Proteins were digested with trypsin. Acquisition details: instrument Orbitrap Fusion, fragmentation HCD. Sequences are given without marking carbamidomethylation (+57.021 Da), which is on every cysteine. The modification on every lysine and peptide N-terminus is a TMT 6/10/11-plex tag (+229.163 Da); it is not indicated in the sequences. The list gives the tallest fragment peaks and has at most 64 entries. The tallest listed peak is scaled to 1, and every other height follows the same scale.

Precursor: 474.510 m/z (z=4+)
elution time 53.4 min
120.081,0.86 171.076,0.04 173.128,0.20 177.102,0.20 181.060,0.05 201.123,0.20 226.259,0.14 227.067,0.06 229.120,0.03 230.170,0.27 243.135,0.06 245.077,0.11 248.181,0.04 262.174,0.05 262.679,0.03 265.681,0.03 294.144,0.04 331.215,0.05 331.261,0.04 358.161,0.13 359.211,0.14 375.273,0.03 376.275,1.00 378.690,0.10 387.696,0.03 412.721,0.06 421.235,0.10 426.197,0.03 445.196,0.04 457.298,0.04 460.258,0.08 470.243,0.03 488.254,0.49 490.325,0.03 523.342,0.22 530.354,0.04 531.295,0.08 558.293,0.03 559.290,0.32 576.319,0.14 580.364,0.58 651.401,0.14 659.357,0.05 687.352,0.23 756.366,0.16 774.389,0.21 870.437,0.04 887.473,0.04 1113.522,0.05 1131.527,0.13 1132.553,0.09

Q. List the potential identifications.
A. EEAQSLEDLAGFK
Estimated probability: 0.99
Other contenders: -

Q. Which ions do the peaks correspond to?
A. {"120.081": "imm. F", "173.128": "internal SL-28", "201.123": "internal SL", "227.067": "internal ED-18", "229.120": "internal DL", "230.170": "cleaved tag", "243.135": "internal LE", "245.077": "internal ED", "262.174": "y2(2+)", "331.215": "a1", "358.161": "internal LED", "359.211": "b1", "376.275": "y1", "460.258": "a2", "470.243": "b2-18", "488.254": "b2", "523.342": "y2", "531.295": "a3", "559.290": "b3", "580.364": "y3", "651.401": "y4", "659.357": "a4", "687.352": "b4", "756.366": "b5-18", "774.389": "b5", "870.437": "b6-17", "887.473": "b6", "1113.522": "b8-18", "1131.527": "b8"}

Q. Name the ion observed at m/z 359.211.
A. mz=359.211; ion=b1; description=the first residue (E), charge 1+

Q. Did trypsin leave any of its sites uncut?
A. Zero.

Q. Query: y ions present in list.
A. y1, y2, y3 and y4.